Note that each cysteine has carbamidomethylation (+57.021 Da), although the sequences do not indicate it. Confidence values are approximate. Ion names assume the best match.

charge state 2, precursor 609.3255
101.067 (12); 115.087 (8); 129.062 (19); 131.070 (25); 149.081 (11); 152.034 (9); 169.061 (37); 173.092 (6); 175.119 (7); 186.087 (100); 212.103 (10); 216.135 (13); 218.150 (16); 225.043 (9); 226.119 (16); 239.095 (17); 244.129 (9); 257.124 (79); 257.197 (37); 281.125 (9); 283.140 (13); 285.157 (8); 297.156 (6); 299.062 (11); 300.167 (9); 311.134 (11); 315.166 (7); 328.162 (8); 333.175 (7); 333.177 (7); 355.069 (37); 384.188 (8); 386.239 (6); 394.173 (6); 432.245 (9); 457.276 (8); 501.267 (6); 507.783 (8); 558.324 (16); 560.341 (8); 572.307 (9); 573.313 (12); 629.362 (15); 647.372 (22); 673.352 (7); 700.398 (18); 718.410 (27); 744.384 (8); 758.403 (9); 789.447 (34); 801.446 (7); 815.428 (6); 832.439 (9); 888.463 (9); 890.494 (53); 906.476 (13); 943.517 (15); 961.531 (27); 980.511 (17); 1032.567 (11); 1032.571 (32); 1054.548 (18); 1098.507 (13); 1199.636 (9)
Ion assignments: 218.15 is y2, 333.18 is y3, 432.25 is y4, 560.34 is y5, 647.37 is y6, 718.41 is y7, 789.45 is y8, 890.49 is y9, 961.53 is y10, 1032.57 is y11, 186.09 is b2, 257.12 is b3, 328.16 is b4, 315.17 is y3-H2O, 629.36 is y6-H2O, 700.40 is y7-H2O, 943.52 is y10-H2O, 507.78 is y11-H2O(2+), 572.31 is y12-NH3(2+), 169.06 is b2-NH3, 311.13 is b4-NH3, 300.17 is a4, 173.09 is int(AT), 216.14 is int(SK), 244.13 is int(DK), 386.24 is int(ASKV)
Call: GQAATAASKVDKA (99%)
Mods: none | Molecular formula: C50H88N16O19 | Error: -3.9 ppm | Matched intensity: 54% | Order not fixed by the main ion series: G1-Q2, K12-A13

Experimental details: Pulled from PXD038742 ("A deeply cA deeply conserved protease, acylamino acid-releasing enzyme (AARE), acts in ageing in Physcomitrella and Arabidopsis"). The sample: organism: Physcomitrella patens. Enzyme: trypsin. Instrument: Q Exactive.